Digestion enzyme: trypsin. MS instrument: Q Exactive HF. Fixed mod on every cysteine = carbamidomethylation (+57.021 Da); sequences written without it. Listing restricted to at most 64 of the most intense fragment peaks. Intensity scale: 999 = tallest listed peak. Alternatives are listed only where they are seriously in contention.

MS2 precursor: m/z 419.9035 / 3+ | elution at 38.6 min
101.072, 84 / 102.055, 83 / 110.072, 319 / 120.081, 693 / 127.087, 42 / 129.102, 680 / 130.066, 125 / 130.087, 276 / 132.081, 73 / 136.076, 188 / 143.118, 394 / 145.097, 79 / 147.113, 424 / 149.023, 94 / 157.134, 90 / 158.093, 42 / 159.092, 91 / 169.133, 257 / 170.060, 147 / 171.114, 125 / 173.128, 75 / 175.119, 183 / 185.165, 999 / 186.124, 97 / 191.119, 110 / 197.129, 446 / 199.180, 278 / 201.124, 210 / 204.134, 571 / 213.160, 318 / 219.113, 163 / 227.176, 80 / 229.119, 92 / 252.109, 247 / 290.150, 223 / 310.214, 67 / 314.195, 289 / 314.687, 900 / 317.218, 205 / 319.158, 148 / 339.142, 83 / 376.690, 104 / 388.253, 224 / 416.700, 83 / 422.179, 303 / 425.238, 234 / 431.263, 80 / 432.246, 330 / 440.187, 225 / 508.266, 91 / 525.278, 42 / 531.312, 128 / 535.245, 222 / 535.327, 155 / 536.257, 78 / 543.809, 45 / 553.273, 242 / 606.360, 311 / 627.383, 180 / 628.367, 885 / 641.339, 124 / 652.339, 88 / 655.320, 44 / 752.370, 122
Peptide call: NHSTIVAFAIGK (very high, 98%)
PTMs: none
Error: +0.8 ppm
Intensity explained: 38%
Precursor neutral mass: 1256.689 Da
Order not shown by the fragments: N1-H2
Peak identities:
immonium H	110.072
immonium F	120.081
y1-H2O	129.102
y1-NH3	130.087
y1	147.113
y2-H2O	186.124
y2	204.134
b2	252.109
internal-AFA	290.150
y3	317.218
b3	339.142
y4	388.253
b4-H2O	422.179
internal-IVAF	431.263
b4	440.187
a5	525.278
y5	535.327
b5	553.273
y6	606.360
b6	652.339